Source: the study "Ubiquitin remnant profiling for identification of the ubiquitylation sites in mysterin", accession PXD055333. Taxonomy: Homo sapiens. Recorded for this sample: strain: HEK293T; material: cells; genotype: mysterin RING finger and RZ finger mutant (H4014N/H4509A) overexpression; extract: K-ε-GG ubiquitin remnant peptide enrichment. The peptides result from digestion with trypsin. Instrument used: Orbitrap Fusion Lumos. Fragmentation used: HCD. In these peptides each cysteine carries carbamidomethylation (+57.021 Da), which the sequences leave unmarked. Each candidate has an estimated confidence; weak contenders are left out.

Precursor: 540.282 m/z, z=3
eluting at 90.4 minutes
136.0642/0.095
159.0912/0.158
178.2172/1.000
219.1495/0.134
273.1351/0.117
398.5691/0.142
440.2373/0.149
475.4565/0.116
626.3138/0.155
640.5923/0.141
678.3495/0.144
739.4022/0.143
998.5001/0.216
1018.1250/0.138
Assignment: GAVFFVGMALWGAHR - fairly high
Calculated monoisotopic mass: 1617.8238 Da | Explained intensity: 29% | Neutral mass: 1617.824 Da
Assigned peaks: 440.2373 -> y4+, 626.3138 -> y5+, 739.4022 -> y6+, 998.5001 -> y9+, 159.0912 -> Imm-W